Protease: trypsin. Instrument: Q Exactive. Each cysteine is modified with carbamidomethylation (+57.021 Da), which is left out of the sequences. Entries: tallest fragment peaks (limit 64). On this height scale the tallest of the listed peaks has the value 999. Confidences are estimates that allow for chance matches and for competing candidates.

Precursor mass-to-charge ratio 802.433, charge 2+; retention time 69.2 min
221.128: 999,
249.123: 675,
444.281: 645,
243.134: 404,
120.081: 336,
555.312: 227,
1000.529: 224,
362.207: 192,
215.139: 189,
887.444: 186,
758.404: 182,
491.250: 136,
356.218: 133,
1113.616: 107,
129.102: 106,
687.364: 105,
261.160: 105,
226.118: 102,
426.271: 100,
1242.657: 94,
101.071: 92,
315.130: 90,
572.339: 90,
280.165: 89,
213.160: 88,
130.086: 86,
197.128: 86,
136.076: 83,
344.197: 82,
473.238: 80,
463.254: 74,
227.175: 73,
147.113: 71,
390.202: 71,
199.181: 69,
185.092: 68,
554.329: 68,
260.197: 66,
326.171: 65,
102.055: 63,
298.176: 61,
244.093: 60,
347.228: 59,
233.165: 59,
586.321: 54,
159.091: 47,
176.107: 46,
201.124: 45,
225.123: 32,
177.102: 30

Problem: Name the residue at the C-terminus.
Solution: K = lysine.

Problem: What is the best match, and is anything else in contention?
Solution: TFLELLEADQPSLK
Match confidence: 0.99
Alternative assignments: none found

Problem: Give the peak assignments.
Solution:
- 221.13: a2
- 249.12: b2
- 444.28: y4
- 243.13: int. LE
- 120.08: imm F
- 555.31: y5-NH3
- 1000.53: y9
- 362.21: b3
- 215.14: int. LE-CO
- 887.44: y8
- 758.40: y7
- 491.25: b4
- 356.22: int. LEL
- 1113.62: y10
- 129.10: y1-H2O
- 687.36: y6
- 261.16: int. FL
- 226.12: int. QP
- 426.27: y4-H2O
- 1242.66: y11
- 101.07: imm Q
- 315.13: int. ADQ
- 572.34: y5
- 280.17: int. PSL-H2O
- 130.09: y1-NH3
- 344.20: b3-H2O
- 473.24: b4-H2O
- 463.25: a4
- 227.18: int. LL
- 147.11: y1
- 390.20: int. FLE
- 199.18: int. LL-CO
- 185.09: int. PS
- 554.33: y5-H2O
- 260.20: y2
- 102.06: imm E
- 298.18: int. PSL
- 244.09: int. DQ
- 347.23: y3
- 233.17: int. FL-CO
- 586.32: b5-H2O
- 201.12: int. SL
- 225.12: int. LE-H2O

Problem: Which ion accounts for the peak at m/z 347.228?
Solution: The annotation at m/z 347.228 is y3, which stands for the last 3 residues (SLK), charge 1+.